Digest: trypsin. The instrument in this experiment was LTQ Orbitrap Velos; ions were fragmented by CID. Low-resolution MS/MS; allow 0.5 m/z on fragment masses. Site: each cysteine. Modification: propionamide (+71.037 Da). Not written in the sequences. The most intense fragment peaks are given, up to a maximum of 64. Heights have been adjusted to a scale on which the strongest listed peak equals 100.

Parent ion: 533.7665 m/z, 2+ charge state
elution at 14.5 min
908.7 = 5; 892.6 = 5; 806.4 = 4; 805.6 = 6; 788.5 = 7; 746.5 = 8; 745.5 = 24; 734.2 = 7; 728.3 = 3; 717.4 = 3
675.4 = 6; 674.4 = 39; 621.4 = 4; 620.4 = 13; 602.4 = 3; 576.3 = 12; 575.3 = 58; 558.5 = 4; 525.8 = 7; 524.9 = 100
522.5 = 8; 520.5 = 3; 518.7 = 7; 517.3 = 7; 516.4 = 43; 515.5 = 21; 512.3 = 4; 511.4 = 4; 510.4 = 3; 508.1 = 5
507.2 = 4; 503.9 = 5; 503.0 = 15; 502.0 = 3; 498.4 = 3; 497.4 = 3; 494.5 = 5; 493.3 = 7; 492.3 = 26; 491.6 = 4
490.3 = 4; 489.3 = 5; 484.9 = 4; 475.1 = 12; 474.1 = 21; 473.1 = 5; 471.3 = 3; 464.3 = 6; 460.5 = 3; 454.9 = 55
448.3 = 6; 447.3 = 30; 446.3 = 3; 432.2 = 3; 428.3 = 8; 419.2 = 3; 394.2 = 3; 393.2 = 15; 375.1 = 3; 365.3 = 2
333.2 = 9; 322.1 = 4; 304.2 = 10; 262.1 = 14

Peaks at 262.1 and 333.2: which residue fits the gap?
It works out to 71.1, which fits alanine (A) (residue mass 71.0).

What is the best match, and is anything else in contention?
GTYAVQNASR (prob. 99%)

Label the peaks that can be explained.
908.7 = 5 unknown; 892.6 = 5 unknown; 806.4 = 4 unknown; 805.6 = 6 unknown; 788.5 = 7 unknown; 746.5 = 8 y7 iso1; 745.5 = 24 y7; 734.2 = 7 unknown; 728.3 = 3 unknown; 717.4 = 3 b7-NH3
675.4 = 6 y6 iso1; 674.4 = 39 y6; 621.4 = 4 b6 iso1; 620.4 = 13 b6; 602.4 = 3 unknown; 576.3 = 12 y5 iso1; 575.3 = 58 y5; 558.5 = 4 unknown; 525.8 = 7 unknown; 524.9 = 100 parent-H2O++
522.5 = 8 unknown; 520.5 = 3 unknown; 518.7 = 7 unknown; 517.3 = 7 unknown; 516.4 = 43 unknown; 515.5 = 21 unknown; 512.3 = 4 unknown; 511.4 = 4 unknown; 510.4 = 3 unknown; 508.1 = 5 unknown
507.2 = 4 unknown; 503.9 = 5 unknown; 503.0 = 15 unknown; 502.0 = 3 unknown; 498.4 = 3 unknown; 497.4 = 3 unknown; 494.5 = 5 unknown; 493.3 = 7 b5 iso1; 492.3 = 26 b5; 491.6 = 4 unknown
490.3 = 4 unknown; 489.3 = 5 unknown; 484.9 = 4 unknown; 475.1 = 12 unknown; 474.1 = 21 unknown; 473.1 = 5 unknown; 471.3 = 3 unknown; 464.3 = 6 a5; 460.5 = 3 unknown; 454.9 = 55 y8++
448.3 = 6 y4 iso1; 447.3 = 30 y4; 446.3 = 3 unknown; 432.2 = 3 unknown; 428.3 = 8 unknown; 419.2 = 3 unknown; 394.2 = 3 b4 iso1; 393.2 = 15 b4; 375.1 = 3 b4-H2O; 365.3 = 2 a4
333.2 = 9 y3; 322.1 = 4 b3; 304.2 = 10 b3-H2O; 262.1 = 14 y2

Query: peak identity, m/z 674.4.
The identity of the m/z 674.4 peak is y6: the last 6 residues (VQNASR), charge 1+.